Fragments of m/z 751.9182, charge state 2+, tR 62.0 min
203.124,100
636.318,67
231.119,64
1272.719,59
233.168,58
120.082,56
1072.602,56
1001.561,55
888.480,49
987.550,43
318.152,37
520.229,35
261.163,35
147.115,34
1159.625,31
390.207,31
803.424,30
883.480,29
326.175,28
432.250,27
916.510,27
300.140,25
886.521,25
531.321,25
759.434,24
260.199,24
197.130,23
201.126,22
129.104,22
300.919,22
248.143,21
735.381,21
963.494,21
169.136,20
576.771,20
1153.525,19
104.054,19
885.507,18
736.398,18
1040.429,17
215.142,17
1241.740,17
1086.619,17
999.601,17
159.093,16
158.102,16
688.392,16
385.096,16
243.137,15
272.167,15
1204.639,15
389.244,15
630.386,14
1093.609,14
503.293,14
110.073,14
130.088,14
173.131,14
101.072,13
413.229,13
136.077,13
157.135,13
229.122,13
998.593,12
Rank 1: MVSLALEEVVGDLK - very strong
Mods: none
Molecular formula: C66H115N15O22S
Theoretical neutral mass: 1501.8062 Da
Precursor mass error: +10.4 ppm
Neutral mass: 1501.822 Da
Peptide ends: one end was not made by the enzyme
Stretches of unproven order: M1-V2, G11-D12
Fragment ions:
imm M	104.054
y1-H2O	129.104
y1-NH3	130.088
y1	147.115
a2	203.124
b2	231.119
y2	260.199
b3-H2O	300.140
b3	318.152
b4-H2O	413.229
y4	432.250
y5	531.321
y6	630.386
y7	759.434
y8	888.480
y9	1001.561
y10	1072.602
y12	1272.719

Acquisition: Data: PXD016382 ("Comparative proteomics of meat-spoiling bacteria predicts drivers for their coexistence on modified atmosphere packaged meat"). Sample details: material: bacterial cells; medium: meat simulation medium; time: exponential growth phase. Digestion of the proteins employed trypsin. MS2 spectra: HCD, acquired on Q Exactive HF-X.